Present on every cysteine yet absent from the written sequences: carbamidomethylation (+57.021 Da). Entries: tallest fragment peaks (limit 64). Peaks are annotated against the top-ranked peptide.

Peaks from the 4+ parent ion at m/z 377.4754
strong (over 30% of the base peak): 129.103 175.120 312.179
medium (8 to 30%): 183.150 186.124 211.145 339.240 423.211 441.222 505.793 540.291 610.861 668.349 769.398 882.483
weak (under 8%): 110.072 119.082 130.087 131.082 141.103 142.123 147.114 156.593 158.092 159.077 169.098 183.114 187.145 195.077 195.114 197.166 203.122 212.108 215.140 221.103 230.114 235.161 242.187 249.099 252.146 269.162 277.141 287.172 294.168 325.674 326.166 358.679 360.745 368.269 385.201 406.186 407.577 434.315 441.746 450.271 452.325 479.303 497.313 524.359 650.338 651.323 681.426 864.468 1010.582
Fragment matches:
| m/z | ion |
|---|---|
| 110.072 | imm H |
| 131.082 | a(2) |
| 156.593 | y(2)²⁺ |
| 158.092 | y(1)-NH3 |
| 159.077 | b(2) |
| 175.120 | y(1) |
| 183.150 | internal PI-CO |
| 186.124 | internal GK |
| 187.145 | internal LT-CO |
| 211.145 | internal PI |
| 212.108 | y(3)-H2O²⁺ |
| 215.140 | internal LT |
| 230.114 | internal TQ |
| 242.187 | internal IK |
| 269.162 | b(3)-H2O |
| 287.172 | b(3) |
| 294.168 | y(2)-H2O |
| 312.179 | y(2) |
| 325.674 | y(5)-H2O²⁺ |
| 326.166 | y(5)-NH3²⁺ |
| 339.240 | internal KPI |
| 360.745 | b(7)-H2O²⁺ |
| 385.201 | y(6)²⁺ |
| 407.577 | y(10)³⁺ |
| 423.211 | y(3)-H2O |
| 441.222 | y(3) |
| 441.746 | y(7)²⁺ |
| 450.271 | y(11)³⁺ |
| 452.325 | internal PIKL |
| 479.303 | b(5)-H2O |
| 497.313 | b(5) |
| 505.793 | y(8)²⁺ |
| 540.291 | y(4) |
| 610.861 | y(10)²⁺ |
| 650.338 | y(5)-H2O |
| 651.323 | y(5)-NH3 |
| 668.349 | y(5) |
| 769.398 | y(6) |
| 864.468 | y(7)-H2O |
| 882.483 | y(7) |
| 1010.582 | y(8) |
Best candidate: TGKPIKLTQVEHR (prob. 99%)
Molecular formula: C66H115N21O19; Explained intensity: 69%; Bond coverage: 10 of 12; From protein: Pigment epithelium-derived factor (SERPINF1, P36955); Location: 347-359; Observed mass: 1505.872 Da

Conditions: Organism of origin: Homo sapiens. Fragmentation mode: HCD.